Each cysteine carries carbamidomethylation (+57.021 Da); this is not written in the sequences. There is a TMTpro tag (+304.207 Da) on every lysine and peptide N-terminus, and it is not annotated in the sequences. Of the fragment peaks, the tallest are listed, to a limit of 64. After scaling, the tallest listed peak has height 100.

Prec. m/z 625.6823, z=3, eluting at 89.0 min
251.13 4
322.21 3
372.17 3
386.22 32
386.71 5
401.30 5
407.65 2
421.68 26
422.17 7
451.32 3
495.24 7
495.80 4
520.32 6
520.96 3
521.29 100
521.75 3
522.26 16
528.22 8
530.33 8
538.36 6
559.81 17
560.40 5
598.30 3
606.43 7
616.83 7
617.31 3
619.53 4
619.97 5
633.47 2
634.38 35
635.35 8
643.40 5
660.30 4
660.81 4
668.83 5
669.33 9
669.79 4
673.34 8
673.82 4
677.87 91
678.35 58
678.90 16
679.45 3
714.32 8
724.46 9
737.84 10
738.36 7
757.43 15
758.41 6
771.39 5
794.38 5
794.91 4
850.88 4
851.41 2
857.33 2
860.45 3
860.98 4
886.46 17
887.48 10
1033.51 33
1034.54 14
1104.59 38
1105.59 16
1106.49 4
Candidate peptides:
1) TDLHAFENLEIIR (confidence 99%)
Modified residues: only the fixed ones
Error: +1.5 ppm
Share of listed intensity explained: 69%
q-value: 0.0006
Organism: Macaca mulatta
Observed mass: 1874.025 Da
Order taken from the database: T1-D2, I12-R13
Fragment ions:
251.13 4 unassigned
322.21 3 y5++
372.17 3 unassigned
386.22 32 b4++
386.71 5 unassigned
401.30 5 y3+
407.65 2 unassigned
421.68 26 b5++
422.17 7 unassigned
451.32 3 unassigned
495.24 7 b6++
495.80 4 unassigned
520.32 6 unassigned
520.96 3 unassigned
521.29 100 b2+
521.75 3 unassigned
522.26 16 unassigned
528.22 8 unassigned
530.33 8 y4+
538.36 6 unassigned
559.81 17 b7++
560.40 5 unassigned
598.30 3 unassigned
606.43 7 a3+
616.83 7 b8++
617.31 3 unassigned
619.53 4 unassigned
619.97 5 unassigned
633.47 2 unassigned
634.38 35 b3+
635.35 8 b3+ 13C
643.40 5 y5+
660.30 4 unassigned
660.81 4 unassigned
668.83 5 unassigned
669.33 9 y11-NH3++ or y11-H2O++
669.79 4 unassigned
673.34 8 b9++
673.82 4 unassigned
677.87 91 y11++
678.35 58 unassigned
678.90 16 unassigned
679.45 3 unassigned
714.32 8 unassigned
724.46 9 unassigned
737.84 10 b10++
738.36 7 unassigned
757.43 15 y6+
758.41 6 y6+ 13C
771.39 5 b4+
794.38 5 b11++
794.91 4 unassigned
850.88 4 unassigned
851.41 2 unassigned
857.33 2 unassigned
860.45 3 unassigned
860.98 4 unassigned
886.46 17 y7+
887.48 10 y7+ 13C
1033.51 33 y8+
1034.54 14 y8+ 13C
1104.59 38 y9+
1105.59 16 y9+ 13C
1106.49 4 unassigned

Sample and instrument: The biological material was derived from Macaca mulatta. Recorded for this sample: run type: fraction series; material: seminal fluid; mixed conditions: pre-THC, moderate THC, heavy THC and post-discontinuation samples plus pooled reference. The proteins were cleaved with trypsin. The spectra were recorded on Orbitrap Fusion. Fragment tolerance: 0.5 m/z.